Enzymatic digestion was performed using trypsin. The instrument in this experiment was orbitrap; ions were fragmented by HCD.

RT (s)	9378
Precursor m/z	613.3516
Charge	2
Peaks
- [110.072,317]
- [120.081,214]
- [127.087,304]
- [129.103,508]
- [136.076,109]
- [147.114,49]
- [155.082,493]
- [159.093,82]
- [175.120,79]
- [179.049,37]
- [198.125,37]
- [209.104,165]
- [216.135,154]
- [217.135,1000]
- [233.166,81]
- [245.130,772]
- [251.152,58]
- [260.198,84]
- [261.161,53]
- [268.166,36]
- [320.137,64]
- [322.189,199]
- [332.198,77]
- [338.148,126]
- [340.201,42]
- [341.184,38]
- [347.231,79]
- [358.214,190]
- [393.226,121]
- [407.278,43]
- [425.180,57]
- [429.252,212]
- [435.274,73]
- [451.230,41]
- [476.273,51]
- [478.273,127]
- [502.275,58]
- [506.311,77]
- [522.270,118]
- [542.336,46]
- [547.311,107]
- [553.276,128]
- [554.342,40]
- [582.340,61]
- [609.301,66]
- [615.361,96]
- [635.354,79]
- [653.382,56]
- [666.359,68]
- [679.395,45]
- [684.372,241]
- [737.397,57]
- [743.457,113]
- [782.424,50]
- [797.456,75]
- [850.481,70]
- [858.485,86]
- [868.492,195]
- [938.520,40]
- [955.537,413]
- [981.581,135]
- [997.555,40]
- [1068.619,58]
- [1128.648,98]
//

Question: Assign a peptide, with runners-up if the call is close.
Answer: {"PFIAIHAESKL": "99%"}

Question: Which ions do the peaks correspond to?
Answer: 217.135 a2; 245.130 b2; 110.072 Imm-H; 684.372 y6; 120.081 Imm-F; 429.252 b4; 322.189 internal AIH; 868.492 y8; 358.214 b3; 209.104 internal HA; 216.135 internal SK; 981.581 y9; 338.148 internal HAE; 393.226 internal AIHA; 547.311 y5; 1128.648 y10; 260.198 y2; 233.166 internal FI-CO; 347.231 y3; 332.198 internal FIA; 797.456 y7; 435.274 internal IAIH; 850.481 y8-H2O; 666.359 y6-H2O; 320.137 internal HAE-H2O; 251.152 internal IH; 425.180 internal HAES; 261.161 internal FI; 476.273 y4; 542.336 b5; 679.395 b6; 340.201 b6++; 451.230 internal IHAE; 198.125 internal SK-H2O

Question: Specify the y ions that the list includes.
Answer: y2, y3, y4, y5, y6, y7, y8, y9 and y10.